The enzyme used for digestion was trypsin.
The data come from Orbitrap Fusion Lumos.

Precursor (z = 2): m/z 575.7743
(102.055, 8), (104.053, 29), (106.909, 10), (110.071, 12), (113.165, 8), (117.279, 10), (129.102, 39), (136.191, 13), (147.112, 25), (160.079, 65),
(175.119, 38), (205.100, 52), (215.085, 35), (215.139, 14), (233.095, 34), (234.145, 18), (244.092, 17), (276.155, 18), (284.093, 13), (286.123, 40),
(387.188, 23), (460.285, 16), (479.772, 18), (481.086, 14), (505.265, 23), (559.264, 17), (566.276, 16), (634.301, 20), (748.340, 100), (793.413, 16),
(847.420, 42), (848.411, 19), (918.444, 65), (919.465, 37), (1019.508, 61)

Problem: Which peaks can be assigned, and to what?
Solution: y6 748.340; y8 918.444; y9 1019.508; a2 205.100; y7 847.420; b3-H2O 286.123; y1-H2O 129.102; b2-H2O 215.085; b2 233.095; immonium M 104.053; y1 147.112; y4 505.265; y3-NH3 387.188; y5 634.301; y2 276.155; int NE 244.092; immonium E 102.055

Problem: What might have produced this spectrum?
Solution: MTAVNETQEK
Confidence: 99%
Lower-ranked matches: none close

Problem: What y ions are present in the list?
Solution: y1, y2, y4, y5, y6, y7, y8 and y9.

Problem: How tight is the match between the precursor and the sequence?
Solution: Error in ppm: +0.4 (calculated m/z 575.7741).

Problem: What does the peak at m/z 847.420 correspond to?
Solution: The ion observed at m/z 847.420 is y7. It represents the last 7 residues (VNETQEK), charge 1+.